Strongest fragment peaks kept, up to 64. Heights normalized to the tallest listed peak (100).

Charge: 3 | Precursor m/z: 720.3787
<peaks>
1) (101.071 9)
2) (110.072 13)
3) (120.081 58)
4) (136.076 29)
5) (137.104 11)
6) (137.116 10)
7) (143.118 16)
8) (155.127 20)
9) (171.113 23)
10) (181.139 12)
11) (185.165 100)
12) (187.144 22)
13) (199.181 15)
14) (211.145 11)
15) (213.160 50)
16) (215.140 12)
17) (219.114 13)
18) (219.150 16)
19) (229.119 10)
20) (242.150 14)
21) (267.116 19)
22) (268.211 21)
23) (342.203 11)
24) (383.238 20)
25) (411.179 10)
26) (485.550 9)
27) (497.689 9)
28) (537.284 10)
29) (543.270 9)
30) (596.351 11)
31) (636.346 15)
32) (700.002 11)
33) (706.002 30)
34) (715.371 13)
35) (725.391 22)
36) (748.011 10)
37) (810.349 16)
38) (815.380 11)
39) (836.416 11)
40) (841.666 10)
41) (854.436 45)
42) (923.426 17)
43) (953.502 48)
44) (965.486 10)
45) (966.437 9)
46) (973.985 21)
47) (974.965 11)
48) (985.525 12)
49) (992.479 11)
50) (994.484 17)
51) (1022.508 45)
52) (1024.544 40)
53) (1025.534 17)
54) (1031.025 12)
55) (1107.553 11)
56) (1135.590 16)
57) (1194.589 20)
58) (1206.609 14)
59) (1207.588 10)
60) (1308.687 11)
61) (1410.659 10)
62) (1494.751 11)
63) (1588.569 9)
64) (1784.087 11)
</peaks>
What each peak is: 155.127 [y1], 268.211 [y2], 383.238 [y3], 596.351 [y5], 725.391 [y6], 854.436 [y7], 953.502 [y8], 1024.544 [y9], 1308.687 [y12], 973.985 [y17 2+], 213.160 [b2], 342.203 [b3], 1022.508 [b9], 1135.590 [b10], 137.116 [y1-H2O], 836.416 [y7-H2O], 965.486 [y17-NH3 2+], 994.484 [b18-NH3 2+], 185.165 [a2], 143.118 [internal AV-CO], 171.113 [internal AV], 229.119 [internal EV], 411.179 [internal SHW], 110.072 [imm H]
ID: VIEVSHWGNIAVEENVDLK(+8)
Confidence: 99%
Mods: a heavy SILAC label on K19; Calculated mass: 2158.1150 Da; Precursor mass error: -0.3 ppm; Bonds covered: 12 of 18; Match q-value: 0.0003; Protein: Dolichyl-diphosphooligosaccharide--protein glycosyltransferase subunit 1 (RPN1, P04843); Measured neutral mass: 2158.114 Da; Residues the ladder does not order: V1-I2, V4-W7, G8-N9, N15-V16

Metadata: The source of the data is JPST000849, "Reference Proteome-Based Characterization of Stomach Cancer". Species of origin: Homo sapiens. Recorded for this sample: strain: SNU-1; material: cells; health: stomach cancer; fraction: fraction 7. Protein cleavage by trypsin. Instrument and fragmentation method: Q Exactive, HCD.